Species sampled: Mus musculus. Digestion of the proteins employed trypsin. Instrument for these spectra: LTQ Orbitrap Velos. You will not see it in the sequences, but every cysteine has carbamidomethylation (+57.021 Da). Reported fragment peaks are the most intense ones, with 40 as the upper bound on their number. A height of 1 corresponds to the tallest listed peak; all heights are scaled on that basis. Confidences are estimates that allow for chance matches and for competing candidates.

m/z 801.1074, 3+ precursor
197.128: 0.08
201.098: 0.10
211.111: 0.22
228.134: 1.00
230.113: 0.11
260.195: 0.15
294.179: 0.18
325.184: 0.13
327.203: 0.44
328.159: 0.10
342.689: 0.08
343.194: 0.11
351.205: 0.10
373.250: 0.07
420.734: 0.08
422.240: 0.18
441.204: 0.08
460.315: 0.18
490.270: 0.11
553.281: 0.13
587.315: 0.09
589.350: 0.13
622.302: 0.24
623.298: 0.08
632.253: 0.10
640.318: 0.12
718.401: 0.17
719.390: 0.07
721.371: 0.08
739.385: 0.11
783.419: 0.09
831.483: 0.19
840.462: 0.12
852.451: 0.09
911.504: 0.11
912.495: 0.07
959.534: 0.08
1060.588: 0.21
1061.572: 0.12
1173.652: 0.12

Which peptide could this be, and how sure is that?
VQVYPPVGAMSVLTQLQ[Deamidated]ESLLK (99%)

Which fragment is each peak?
228.134,b2
327.203,b3
211.111,b2-NH3
1060.588,y9
831.483,y7
422.240,int. PPVGA
460.315,y4
294.179,int. PPV
718.401,y6
260.195,y2
553.281,int. PPVGAM
589.350,y5
840.462,b8
1173.652,y10
230.113,int. TQ
911.504,b9
490.270,b4
351.205,int. PPVG
587.315,b5
197.128,int. PV
959.534,y8